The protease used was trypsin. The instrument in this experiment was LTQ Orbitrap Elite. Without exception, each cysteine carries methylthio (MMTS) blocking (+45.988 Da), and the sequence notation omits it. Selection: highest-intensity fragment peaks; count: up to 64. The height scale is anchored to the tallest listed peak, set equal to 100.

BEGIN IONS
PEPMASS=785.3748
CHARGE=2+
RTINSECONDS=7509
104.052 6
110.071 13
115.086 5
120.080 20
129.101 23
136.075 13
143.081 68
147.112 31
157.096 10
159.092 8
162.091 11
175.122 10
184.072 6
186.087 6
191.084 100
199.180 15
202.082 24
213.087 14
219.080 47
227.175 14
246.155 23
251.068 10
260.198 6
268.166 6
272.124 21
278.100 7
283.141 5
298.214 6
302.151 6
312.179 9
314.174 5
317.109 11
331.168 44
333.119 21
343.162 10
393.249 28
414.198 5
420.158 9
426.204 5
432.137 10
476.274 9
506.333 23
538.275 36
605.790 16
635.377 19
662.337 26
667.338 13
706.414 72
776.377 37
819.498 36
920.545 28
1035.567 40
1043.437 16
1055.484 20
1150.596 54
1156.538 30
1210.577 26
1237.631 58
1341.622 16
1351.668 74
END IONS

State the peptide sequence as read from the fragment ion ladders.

Taking the precursor at m/z 785.3748 with its charge of 2+, we get a neutral mass of 1568.735 Da.

From the C-terminus, the y series, with water plus one proton (19.018) as its origin:
y1 147.112: +128.094 = K
y3 393.249: +246.137 = tentatively F + V, order unknown
y4 506.333: +113.084 = L/I
y5 635.377: +129.044 = E
y6 706.414: +71.037 = A
y7 819.498: +113.084 = L/I
y8 920.545: +101.047 = T
y9 1035.567: +115.022 = D
y10 1150.596: +115.029 = D
y11 1237.631: +87.035 = S
y12 1351.668: +114.037 = N
Last y -> MH+ (whole peptide): 218.07 = tentatively A + M(+15.99), or M + S, order unknown

Start at 1.007 (a proton) and follow the b series from the N-terminus:
b2 219.080: +218.073 = tentatively A + M(+15.99), or M + S, order unknown
b3 333.119: +114.039 = N
b4 420.158: +87.039 = S

Result: {218.073}NSDDTLAEL{246.137}K, incomplete where a mass is shown. Read L as L or I.

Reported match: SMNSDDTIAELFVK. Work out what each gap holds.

Gap 218.073 -> SM (218.073)
Gap 246.137 -> FV (246.137)
The peptide's calculated mass is 1568.739 Da.

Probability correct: 99%
Assignments: immonium M (104.052), immonium F (120.080), y1-H2O (129.101), y1 (147.112), int. NS-H2O (184.072), a2 (191.084), int. NS (202.082), b2 (219.080), int. NSD (317.109), b3 (333.119), y3 (393.249), b4 (420.158), int. NSDD (432.137), y4 (506.333), y5 (635.377), y12-H2O(2+) (667.338), y6 (706.414), parent-H2O(2+) (776.377), y7 (819.498), y8 (920.545), y9 (1035.567), y10 (1150.596), y11 (1237.631), y12 (1351.668)